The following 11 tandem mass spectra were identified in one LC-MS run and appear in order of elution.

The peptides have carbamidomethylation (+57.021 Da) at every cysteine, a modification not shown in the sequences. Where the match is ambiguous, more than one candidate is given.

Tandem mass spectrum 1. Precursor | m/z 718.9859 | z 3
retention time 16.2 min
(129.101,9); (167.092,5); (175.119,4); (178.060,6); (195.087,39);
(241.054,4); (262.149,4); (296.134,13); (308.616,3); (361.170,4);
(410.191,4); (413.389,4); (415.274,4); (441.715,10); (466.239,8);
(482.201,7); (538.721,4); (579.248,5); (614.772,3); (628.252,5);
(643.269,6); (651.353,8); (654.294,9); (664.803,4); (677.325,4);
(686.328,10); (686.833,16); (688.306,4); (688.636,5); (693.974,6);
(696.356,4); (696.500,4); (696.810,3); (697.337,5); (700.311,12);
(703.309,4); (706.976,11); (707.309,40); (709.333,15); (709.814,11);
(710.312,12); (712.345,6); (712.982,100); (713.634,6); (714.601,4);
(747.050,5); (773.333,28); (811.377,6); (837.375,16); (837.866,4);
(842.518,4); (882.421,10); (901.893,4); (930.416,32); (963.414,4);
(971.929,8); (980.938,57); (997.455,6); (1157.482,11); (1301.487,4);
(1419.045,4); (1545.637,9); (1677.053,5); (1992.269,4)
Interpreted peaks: y1+ (175.12) | y2+ (262.15) | y4+ (466.24) | y6+ (651.35) | y7+ (811.38) | y8+ (882.42) | y8++ (441.72) | y9+ (997.46) | y10+ (1157.48) | y10++ (579.25) | y11++ (643.27) | y13+ (1545.64) | y13++ (773.33) | y14++ (837.38) | y15++ (901.89) | y16++ (930.42) | y17++ (980.94) | y17+++ (654.29) | b2+ (195.09) | b3+ (296.13) | b5+ (482.20) | y17-H2O++ (971.93) | b11-H2O++ (628.25) | a2+ (167.09) | precursor-H2O+++ (712.98)
Sequence: GHTGEKPYQCDACGKGFSR (confidence 99%)
Modified residues: only the fixed ones
Formula: C89H135N29O30S2

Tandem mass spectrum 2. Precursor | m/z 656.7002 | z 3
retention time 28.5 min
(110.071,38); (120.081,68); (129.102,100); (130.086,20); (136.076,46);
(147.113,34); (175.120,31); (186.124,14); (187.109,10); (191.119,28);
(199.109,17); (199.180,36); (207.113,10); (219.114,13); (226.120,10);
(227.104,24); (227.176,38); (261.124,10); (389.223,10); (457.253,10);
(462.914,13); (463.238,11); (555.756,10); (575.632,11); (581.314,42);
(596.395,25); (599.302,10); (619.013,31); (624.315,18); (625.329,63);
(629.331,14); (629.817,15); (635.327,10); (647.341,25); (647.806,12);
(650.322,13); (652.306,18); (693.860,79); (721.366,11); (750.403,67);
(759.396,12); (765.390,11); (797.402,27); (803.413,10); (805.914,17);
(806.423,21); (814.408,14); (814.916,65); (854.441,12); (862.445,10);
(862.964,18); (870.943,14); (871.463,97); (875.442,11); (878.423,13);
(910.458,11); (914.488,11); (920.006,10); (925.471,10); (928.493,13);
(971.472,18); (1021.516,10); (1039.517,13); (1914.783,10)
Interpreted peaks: y1+ (175.12) | y5+ (457.25) | y13++ (625.33) | y14++ (693.86) | y15++ (750.40) | y16++ (814.92) | y17++ (871.46) | y17+++ (581.31) | b2+ (227.18) | y16-H2O++ (805.91) | a2+ (199.18) | AGP internal (226.12) | imm(H) (110.07)
Sequence: LLLELHHRGNASGLGAGPR (confidence 90%)
Modified residues: none
Formula: C85H142N30O24

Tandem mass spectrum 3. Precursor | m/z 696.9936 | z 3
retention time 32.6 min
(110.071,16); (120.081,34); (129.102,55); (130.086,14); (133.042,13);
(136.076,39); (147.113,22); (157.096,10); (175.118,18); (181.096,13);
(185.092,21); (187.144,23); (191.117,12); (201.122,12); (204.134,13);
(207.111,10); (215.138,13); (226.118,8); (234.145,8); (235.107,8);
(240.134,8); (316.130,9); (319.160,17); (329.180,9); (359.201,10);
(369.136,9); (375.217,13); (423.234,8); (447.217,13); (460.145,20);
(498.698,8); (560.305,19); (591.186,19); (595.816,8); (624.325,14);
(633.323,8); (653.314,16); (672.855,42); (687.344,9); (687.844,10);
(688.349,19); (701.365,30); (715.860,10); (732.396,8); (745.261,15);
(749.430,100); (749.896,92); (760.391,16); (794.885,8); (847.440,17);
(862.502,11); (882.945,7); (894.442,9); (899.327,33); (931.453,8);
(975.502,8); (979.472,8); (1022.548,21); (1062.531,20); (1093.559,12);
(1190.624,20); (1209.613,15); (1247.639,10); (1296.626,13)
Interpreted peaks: y1+ (175.12) | y3+ (423.23) | y6+ (749.43) | y6++ (375.22) | y7+ (862.50) | y8+ (1022.55) | y9+ (1093.56) | y10+ (1190.62) | y10++ (595.82) | y11+ (1247.64) | y11++ (624.33) | y12++ (672.86) | y13++ (701.37) | y14++ (749.90) | y18++ (979.47) | y18+++ (653.31) | b3+ (316.13) | b5+ (591.19) | b7+ (745.26) | b9+ (899.33) | y6-NH3+ (732.40) | PS-CO internal (157.10) | PS internal (185.09) | GPA internal (226.12) | PSCD internal (460.15) | imm(F) (120.08) | imm(C(cam)) (133.04)
Sequence: MPSCDPGPGPACLPTKTFR (confidence 99%)
Modified residues: only the fixed ones
Formula: C89H141N25O27S3

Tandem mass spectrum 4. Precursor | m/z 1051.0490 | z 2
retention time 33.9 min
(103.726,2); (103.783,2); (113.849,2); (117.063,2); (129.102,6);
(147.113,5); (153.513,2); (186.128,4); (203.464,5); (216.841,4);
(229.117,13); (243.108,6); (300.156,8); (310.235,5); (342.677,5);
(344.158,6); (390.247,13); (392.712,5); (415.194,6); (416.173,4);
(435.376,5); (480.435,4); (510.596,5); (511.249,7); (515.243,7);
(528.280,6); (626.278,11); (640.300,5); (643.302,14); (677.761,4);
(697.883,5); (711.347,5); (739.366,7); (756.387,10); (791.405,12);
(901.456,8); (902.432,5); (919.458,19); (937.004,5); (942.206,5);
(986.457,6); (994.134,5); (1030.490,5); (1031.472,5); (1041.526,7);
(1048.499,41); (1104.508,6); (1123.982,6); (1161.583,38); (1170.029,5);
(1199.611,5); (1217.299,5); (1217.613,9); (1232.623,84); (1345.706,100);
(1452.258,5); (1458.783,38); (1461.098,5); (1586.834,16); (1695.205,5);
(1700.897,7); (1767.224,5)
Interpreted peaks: y1+ (147.11) | y3+ (390.25) | y7+ (791.41) | y8+ (919.46) | y9+ (1048.50) | y10+ (1161.58) | y11+ (1232.62) | y12+ (1345.71) | y13+ (1458.78) | y14+ (1586.83) | y15+ (1700.90) | y16++ (901.46) | y17++ (937.00) | b2+ (229.12) | b3+ (300.16) | b5+ (515.24) | b6+ (643.30) | b7+ (756.39) | y1-H2O+ (129.10) | y8-NH3+ (902.43) | y9-H2O+ (1030.49) | y9-NH3+ (1031.47) | b6-NH3+ (626.28) | b7-NH3+ (739.37) | NQ internal (243.11) | TNQ internal (344.16) | ATNQ internal (415.19) | EATN internal (416.17)
Sequence: VEATNQIIAIEQSQADRSK (confidence 99%)
Modified residues: none
Formula: C87H149N27O33

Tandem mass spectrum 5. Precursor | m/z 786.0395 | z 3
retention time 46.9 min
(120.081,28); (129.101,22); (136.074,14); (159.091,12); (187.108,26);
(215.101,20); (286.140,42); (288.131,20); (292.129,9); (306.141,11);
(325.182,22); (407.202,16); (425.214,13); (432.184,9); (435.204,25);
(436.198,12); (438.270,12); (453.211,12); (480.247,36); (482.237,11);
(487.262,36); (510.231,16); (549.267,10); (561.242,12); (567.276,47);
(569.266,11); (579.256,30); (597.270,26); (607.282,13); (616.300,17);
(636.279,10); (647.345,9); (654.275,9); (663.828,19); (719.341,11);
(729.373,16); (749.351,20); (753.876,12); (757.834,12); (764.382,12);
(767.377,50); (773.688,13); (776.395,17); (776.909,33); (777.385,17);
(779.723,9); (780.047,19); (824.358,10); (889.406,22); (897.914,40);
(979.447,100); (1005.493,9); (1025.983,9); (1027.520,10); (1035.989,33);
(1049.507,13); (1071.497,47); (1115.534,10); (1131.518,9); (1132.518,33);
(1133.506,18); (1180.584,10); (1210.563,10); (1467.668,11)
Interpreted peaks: y4+ (487.26) | y5+ (616.30) | y6+ (729.37) | y7+ (889.41) | y14++ (897.91) | y15++ (979.45) | y16++ (1035.99) | y17++ (1071.50) | b2+ (215.10) | b3+ (286.14) | b10+ (1210.56) | b12+ (1467.67) | y7-H2O++ (436.20) | b10-NH3++ (597.27) | a2+ (187.11) | precursor-H2O+++ (780.05) | imm(F) (120.08) | imm(Y) (136.07) | imm(W) (159.09)
Sequence: DVAIYFSREEWACLEPSQR (confidence 90%)
Modified residues: only the fixed ones
Formula: C104H154N28O33S

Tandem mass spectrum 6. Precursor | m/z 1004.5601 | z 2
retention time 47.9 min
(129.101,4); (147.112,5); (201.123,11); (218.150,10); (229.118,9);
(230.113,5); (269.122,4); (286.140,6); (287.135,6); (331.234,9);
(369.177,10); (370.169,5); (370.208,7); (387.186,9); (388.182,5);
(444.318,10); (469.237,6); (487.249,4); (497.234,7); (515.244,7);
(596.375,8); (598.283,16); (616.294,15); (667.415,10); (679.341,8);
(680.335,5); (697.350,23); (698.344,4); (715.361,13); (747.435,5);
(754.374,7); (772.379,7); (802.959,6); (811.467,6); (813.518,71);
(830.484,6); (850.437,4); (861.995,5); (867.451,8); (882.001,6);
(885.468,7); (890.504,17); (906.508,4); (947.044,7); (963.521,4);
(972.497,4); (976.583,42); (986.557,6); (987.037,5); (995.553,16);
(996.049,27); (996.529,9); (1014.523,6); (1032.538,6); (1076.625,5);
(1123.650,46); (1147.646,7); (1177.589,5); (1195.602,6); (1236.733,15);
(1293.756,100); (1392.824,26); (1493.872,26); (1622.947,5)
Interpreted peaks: y1+ (147.11) | y2+ (218.15) | y3+ (331.23) | y4+ (444.32) | y8+ (813.52) | y9+ (976.58) | y10+ (1123.65) | y11+ (1236.73) | y12+ (1293.76) | y13+ (1392.82) | y14+ (1493.87) | y14++ (747.44) | y15++ (811.47) | y16++ (862.00) | y17++ (890.50) | y18++ (947.04) | b2+ (229.12) | b3+ (286.14) | b4+ (387.19) | b5+ (515.24) | b6+ (616.29) | b7+ (715.36) | b8+ (772.38) | b9+ (885.47) | b10+ (1032.54) | b11+ (1195.60) | y1-H2O+ (129.10) | y15-NH3++ (802.96) | b4-H2O+ (369.18) | b5-H2O+ (497.23) | b6-H2O+ (598.28) | b7-H2O+ (697.35) | b8-H2O+ (754.37) | b9-H2O+ (867.45) | b10-H2O+ (1014.52) | b11-H2O+ (1177.59) | a2+ (201.12) | a5+ (487.25) | precursor-H2O++ (995.55) | precursor-NH3++ (996.05) | TQ internal (230.11) | GTQ-H2O internal (269.12) | GTQ internal (287.14) | PSGK internal (370.21) | GTQT internal (388.18) | PSGKLL internal (596.38)
Sequence: DIGTQTVGLFYPSGKLLAK (confidence 99%)
Modified residues: none
Formula: C93H150N22O27

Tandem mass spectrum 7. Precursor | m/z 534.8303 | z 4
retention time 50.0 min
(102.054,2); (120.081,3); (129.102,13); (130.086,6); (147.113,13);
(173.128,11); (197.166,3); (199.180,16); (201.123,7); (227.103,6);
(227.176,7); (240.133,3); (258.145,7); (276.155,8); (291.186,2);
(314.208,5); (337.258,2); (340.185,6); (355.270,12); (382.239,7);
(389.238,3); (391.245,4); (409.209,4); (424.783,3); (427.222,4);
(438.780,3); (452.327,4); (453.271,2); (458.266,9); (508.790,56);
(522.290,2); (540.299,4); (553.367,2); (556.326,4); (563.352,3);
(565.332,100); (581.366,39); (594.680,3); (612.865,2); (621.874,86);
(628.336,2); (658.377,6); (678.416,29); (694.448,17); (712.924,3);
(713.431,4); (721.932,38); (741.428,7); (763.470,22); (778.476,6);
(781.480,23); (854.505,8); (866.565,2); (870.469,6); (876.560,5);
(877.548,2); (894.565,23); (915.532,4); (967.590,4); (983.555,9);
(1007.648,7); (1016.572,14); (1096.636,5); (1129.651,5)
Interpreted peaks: y1+ (147.11) | y2+ (276.16) | y3+ (389.24) | y6+ (658.38) | y8+ (915.53) | y8++ (458.27) | y9+ (1016.57) | y9++ (508.79) | y10+ (1129.65) | y10++ (565.33) | y11++ (621.87) | y12++ (678.42) | y13++ (721.93) | y14++ (778.48) | y16+++ (594.68) | b3+ (355.27) | b4+ (452.33) | b5+ (581.37) | b5++ (291.19) | b6+ (694.45) | b7+ (781.48) | b7++ (391.25) | b8+ (894.57) | b9+ (1007.65) | y1-H2O+ (129.10) | y1-NH3+ (130.09) | y2-H2O+ (258.15) | y10-H2O++ (556.33) | y11-H2O++ (612.87) | y13-H2O++ (712.92) | b3-H2O+ (337.26) | b5-H2O+ (563.35) | b7-H2O+ (763.47) | b7-H2O++ (382.24) | b8-H2O+ (876.56) | b8-H2O++ (438.78) | a5+ (553.37) | a8+ (866.57) | LS-CO internal (173.13) | LL-CO internal (199.18) | LS internal (201.12) | PE internal (227.10) | LL internal (227.18) | LSL internal (314.21) | LPE internal (340.19) | PELS internal (427.22) | LLPE internal (453.27) | PELSL internal (540.30) | imm(E) (102.05) | y13-H2O++ isotope (713.43)
Sequence: KLLPELSLLITTRPTALEK (confidence 99%)
Modified residues: none
Formula: C98H174N24O28

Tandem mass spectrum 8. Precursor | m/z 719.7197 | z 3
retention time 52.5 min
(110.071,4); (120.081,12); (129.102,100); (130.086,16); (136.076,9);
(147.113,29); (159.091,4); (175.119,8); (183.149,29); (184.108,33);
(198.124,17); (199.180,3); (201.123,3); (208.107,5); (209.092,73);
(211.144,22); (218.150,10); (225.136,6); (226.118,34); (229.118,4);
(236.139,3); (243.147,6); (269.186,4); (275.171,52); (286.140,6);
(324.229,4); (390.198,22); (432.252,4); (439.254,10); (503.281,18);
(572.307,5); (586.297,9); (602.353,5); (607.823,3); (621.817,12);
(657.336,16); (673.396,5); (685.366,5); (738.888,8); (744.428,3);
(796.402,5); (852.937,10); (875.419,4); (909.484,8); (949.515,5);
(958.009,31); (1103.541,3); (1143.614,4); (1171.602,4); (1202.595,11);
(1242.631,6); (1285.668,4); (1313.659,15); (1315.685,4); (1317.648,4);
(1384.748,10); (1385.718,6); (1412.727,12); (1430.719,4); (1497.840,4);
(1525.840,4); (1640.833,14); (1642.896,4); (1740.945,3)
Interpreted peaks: y1+ (147.11) | y2+ (218.15) | y3+ (275.17) | y4+ (390.20) | y5+ (503.28) | y6+ (602.35) | y7+ (673.40) | y8+ (744.43) | y13++ (738.89) | y14++ (796.40) | y15++ (852.94) | y16++ (909.48) | y17++ (958.01) | b2+ (243.15) | y1-H2O+ (129.10) | y1-NH3+ (130.09) | y2-NH3+ (201.12) | y11-H2O+ (1143.61) | y11-H2O++ (572.31) | b2-H2O+ (225.14) | b2-NH3+ (226.12) | LDG internal (286.14) | PLL internal (324.23) | PLLD internal (439.25) | imm(F) (120.08) | imm(W) (159.09)
Sequence: NKPLLDWERNFAAVLDGAK (confidence 99%)
Modified residues: none
Formula: C98H153N27O28

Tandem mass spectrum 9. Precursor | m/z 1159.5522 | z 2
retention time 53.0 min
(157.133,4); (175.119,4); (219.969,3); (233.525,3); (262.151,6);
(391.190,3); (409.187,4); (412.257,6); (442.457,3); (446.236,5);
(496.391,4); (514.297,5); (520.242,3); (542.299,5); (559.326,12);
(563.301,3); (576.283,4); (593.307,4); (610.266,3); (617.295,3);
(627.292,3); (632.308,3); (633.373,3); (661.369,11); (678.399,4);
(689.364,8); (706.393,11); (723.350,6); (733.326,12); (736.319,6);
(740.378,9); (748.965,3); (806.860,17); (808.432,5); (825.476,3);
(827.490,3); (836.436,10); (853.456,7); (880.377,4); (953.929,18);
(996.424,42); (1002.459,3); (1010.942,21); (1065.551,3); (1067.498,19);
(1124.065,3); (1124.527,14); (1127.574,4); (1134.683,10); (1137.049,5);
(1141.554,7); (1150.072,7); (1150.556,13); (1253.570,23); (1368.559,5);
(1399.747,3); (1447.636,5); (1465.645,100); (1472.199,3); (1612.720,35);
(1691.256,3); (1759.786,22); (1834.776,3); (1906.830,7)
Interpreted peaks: y1+ (175.12) | y2+ (262.15) | y3+ (391.19) | y4+ (520.24) | y6+ (736.32) | y8+ (996.42) | y9+ (1124.53) | y10+ (1253.57) | y10++ (627.29) | y12+ (1465.65) | y12++ (733.33) | y13+ (1612.72) | y13++ (806.86) | y14+ (1759.79) | y15+ (1906.83) | y15++ (953.93) | y16++ (1010.94) | y17++ (1067.50) | b4+ (412.26) | b5+ (559.33) | b6+ (706.39) | b7+ (853.46) | b9+ (1065.55) | y12-H2O+ (1447.64) | b5-NH3+ (542.30) | b6-NH3+ (689.36) | b7-NH3+ (836.44) | a2+ (157.13) | a6+ (678.40) | precursor-H2O++ (1150.56) | NFF internal (409.19)
Sequence: ALLNFFFPDEKPYSEEESR (confidence 99%)
Modified residues: none
Formula: C107H152N24O34

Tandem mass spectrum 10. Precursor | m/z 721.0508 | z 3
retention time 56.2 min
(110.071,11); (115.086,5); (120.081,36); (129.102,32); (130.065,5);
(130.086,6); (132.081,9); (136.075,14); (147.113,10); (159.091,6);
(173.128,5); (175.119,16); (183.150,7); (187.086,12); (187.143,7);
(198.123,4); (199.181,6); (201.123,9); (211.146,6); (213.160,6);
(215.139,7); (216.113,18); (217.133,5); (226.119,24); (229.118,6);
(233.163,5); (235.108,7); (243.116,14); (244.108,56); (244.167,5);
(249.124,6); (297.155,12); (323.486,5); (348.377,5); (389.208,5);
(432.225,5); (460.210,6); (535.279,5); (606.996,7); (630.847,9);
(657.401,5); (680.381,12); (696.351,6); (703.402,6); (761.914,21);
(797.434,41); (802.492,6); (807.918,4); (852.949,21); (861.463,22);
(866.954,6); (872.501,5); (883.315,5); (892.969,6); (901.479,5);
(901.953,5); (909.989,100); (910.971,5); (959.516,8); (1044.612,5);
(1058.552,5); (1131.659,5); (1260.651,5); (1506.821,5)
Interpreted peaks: y1+ (175.12) | y7+ (802.49) | y11++ (630.85) | y12++ (680.38) | y13++ (761.91) | y14++ (797.43) | y15++ (861.46) | y16++ (909.99) | y16+++ (607.00) | y17++ (959.52) | b2+ (244.11) | y8-NH3+ (872.50) | y15-NH3++ (852.95) | y16-NH3++ (901.48) | a2+ (216.11) | IS-CO internal (173.13) | PQ-CO internal (198.12) | IS internal (201.12) | PQ internal (226.12) | VE internal (229.12) | AY internal (235.11) | PQA internal (297.16) | imm(Y) (136.08) | imm(W) (159.09)
Sequence: GWVPQAYVEEISSLSARLR (confidence 99%)
Modified residues: none
Formula: C97H153N27O29

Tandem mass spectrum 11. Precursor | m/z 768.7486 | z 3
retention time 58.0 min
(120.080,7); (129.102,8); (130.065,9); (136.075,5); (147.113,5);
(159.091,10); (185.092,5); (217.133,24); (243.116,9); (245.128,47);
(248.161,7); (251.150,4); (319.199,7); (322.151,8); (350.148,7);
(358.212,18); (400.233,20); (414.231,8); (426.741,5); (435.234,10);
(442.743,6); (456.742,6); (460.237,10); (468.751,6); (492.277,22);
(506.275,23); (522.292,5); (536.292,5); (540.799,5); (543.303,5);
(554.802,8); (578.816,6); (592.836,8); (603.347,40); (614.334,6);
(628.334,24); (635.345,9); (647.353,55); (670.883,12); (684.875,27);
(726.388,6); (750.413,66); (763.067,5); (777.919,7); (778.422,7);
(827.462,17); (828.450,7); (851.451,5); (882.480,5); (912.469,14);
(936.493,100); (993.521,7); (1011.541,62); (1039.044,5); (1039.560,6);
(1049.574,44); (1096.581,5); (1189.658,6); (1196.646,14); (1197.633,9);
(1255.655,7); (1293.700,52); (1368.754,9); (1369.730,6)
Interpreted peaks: y1+ (147.11) | y2+ (248.16) | y3+ (319.20) | y6+ (603.35) | y7+ (750.41) | y8+ (936.49) | y8++ (468.75) | y9+ (1049.57) | y10+ (1196.65) | y11+ (1293.70) | y11++ (647.35) | b2+ (185.09) | b3+ (322.15) | b4+ (435.23) | b6+ (726.39) | b7+ (912.47) | b7++ (456.74) | b8+ (1011.54) | b8++ (506.28) | b9++ (554.80) | b10+ (1255.66) | b10++ (628.33) | b11+ (1368.75) | b11++ (684.88) | b12++ (777.92) | b13++ (851.45) | b16++ (993.52) | y1-H2O+ (129.10) | y8-NH3++ (460.24) | precursor-NH3+++ (763.07) | PF-CO internal (217.13) | PF internal (245.13) | HL internal (251.15) | YW internal (350.15) | PFI internal (358.21) | imm(F) (120.08) | imm(Y) (136.08) | imm(W) (159.09) | b12++ isotope (778.42)
Sequence: SPHLKYWVPFIWFGNLATK (confidence 99%)
Modified residues: none
Formula: C116H162N26O24

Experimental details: The sample: run type: standard. Fragmentation type: HCD. Origin: chemical peptide synthesis.